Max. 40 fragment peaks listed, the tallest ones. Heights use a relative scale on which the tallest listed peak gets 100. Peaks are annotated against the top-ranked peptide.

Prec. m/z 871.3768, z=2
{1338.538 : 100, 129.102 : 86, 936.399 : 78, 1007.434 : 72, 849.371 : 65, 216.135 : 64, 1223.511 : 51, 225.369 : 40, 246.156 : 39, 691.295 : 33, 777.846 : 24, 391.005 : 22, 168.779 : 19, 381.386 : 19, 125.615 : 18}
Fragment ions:
m/z 1338.538: y13
m/z 936.399: y9
m/z 1007.434: y10
m/z 849.371: y8
m/z 216.135: int. SK
m/z 1223.511: y12
m/z 246.156: y2
m/z 691.295: y6
Possible peptides:
- STSKDSEASSANSDEAR [good]
Monoisotopic mass: 1740.7398 Da
Mass error: -0.4 ppm
Backbone bonds with an ion: 7 of 16
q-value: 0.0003
Organism: Saccharomyces cerevisiae
Precursor neutral mass: 1740.739 Da
Order not fixed by the main ion series: S1-K4, S6-E7, S10-A11, N12-E15, A16-R17

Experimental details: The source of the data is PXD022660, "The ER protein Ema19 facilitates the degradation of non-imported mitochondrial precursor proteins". The study covers Chlamydomonas reinhardtii and Saccharomyces cerevisiae. Experimental condition: material: cell lysate; medium: full medium with 2% glucose; extract: GFP-Trap co-immunoprecipitation, on-bead tryptic digest. Enzyme used for proteolysis: trypsin. Recorded on Q Exactive HF. The peak lists were processed by MaxQuant, which moves fragments of known charge to their 1+ m/z.